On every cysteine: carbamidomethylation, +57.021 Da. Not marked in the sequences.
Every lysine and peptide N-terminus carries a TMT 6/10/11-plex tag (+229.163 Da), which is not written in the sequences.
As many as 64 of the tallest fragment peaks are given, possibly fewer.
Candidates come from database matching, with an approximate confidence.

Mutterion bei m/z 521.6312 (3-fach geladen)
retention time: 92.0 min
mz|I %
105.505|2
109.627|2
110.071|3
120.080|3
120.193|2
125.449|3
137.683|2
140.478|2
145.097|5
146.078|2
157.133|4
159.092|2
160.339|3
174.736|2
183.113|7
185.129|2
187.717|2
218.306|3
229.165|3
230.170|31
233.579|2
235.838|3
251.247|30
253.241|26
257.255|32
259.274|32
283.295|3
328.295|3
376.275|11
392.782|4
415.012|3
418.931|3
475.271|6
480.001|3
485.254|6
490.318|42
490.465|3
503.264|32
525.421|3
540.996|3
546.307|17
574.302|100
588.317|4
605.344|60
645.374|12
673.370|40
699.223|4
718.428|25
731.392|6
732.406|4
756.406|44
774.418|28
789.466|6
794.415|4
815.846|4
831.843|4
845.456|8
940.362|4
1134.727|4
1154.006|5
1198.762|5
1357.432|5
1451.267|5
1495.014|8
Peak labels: 376.275 y1 +K, 490.318 y2 +N, 605.344 y3 +D, 718.428 y4 +I, 789.466 y5 +A, 503.264 b3 +DGT, 574.302 b4 +A, 673.370 b5 +V, 774.418 b6 +T, 845.456 b7 +A, 588.317 y3-NH3, 485.254 b3-H2O, 756.406 b6-H2O, 475.271 a3, 546.307 a4, 645.374 a5, 157.133 internal AI-CO, 185.129 internal AI, 230.170 intact tag
Best hit: DGTAVTAIDNK (confidence 99%)
Modifications: only the fixed ones; Formula: C61[13C]8H117N15[15N]2O23; Calculated monoisotopic mass: 1561.8717 Da; Matched intensity: 64%; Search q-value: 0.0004; Measured neutral mass: 1561.872 Da

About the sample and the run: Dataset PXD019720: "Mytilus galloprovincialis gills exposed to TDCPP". This sample is of Mytilus galloprovincialis origin. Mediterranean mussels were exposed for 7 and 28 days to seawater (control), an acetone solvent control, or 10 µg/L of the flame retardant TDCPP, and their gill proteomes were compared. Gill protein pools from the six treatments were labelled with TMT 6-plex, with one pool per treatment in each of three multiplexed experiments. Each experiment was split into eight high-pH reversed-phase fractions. The sample: run type: fraction series; material: gills; mixed conditions: control, solvent control (acetone) and TDCPP 10 µg/L at 7 and 28 days; extract: high pH reversed-phase peptide fraction; fraction: fraction 3. Proteins were subjected to digestion with trypsin. Instrument = LTQ Orbitrap Elite.